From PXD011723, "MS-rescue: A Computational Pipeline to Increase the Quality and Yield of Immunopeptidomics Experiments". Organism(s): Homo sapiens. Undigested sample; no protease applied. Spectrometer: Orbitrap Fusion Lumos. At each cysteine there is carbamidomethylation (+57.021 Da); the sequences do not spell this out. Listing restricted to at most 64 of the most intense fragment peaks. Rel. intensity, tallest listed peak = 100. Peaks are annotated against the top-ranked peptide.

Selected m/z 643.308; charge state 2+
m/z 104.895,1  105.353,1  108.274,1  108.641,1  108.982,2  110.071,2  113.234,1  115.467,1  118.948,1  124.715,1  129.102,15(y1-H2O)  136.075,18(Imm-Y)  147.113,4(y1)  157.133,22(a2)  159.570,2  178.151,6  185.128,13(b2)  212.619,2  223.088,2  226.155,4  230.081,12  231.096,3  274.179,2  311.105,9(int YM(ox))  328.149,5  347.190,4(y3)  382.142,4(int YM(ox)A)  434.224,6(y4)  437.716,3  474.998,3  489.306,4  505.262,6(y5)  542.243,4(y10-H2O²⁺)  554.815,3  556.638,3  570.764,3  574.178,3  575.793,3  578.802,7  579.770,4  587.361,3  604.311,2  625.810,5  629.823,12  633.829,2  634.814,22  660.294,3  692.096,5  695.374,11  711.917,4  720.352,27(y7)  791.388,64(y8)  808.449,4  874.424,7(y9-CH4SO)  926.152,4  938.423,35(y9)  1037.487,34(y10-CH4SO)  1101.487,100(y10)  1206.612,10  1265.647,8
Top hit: AIYM(ox)ASQASAEK, high
Formula: C54H88N14O20S | Calculated monoisotopic mass: 1284.6020 Da | Share of listed intensity explained: 67% | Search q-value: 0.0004 | Protein match: Transcription initiation factor IIB (GTF2B, Q00403) | Residues: 257-268 | Organism: Homo sapiens | Order not fixed by the main ion series: A1-I2, S6-Q7, A10-E11